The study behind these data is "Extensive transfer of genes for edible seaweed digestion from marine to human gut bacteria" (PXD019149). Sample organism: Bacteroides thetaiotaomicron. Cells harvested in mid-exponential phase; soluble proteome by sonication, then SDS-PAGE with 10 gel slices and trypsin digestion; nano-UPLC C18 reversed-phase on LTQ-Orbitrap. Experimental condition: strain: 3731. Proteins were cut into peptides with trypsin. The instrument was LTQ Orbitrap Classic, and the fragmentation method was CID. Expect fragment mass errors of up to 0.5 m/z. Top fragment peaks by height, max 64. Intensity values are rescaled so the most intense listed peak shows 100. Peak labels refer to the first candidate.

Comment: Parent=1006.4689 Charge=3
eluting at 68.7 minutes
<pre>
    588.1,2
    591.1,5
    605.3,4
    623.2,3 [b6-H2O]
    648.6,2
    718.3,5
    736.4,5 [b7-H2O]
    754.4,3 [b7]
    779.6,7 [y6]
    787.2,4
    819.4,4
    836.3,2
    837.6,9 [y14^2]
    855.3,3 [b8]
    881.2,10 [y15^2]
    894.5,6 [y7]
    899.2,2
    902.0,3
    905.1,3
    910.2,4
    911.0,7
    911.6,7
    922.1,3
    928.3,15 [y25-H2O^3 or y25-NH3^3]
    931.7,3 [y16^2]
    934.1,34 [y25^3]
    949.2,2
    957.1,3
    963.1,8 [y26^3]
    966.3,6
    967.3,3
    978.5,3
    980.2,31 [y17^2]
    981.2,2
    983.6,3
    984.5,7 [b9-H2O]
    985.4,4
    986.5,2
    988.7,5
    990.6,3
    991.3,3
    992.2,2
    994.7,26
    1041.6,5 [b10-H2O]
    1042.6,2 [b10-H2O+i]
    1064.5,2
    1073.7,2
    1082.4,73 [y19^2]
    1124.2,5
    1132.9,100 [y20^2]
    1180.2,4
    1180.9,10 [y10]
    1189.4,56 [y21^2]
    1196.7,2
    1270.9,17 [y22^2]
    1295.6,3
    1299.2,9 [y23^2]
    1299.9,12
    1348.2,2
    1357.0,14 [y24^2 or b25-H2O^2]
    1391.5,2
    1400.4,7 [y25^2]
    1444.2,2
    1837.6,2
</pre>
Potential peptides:
1. MSSN(deam)GYLTFGPTSTYNDGTKDYNITLR: fair, 80%
Neutral mass: 3016.385 Da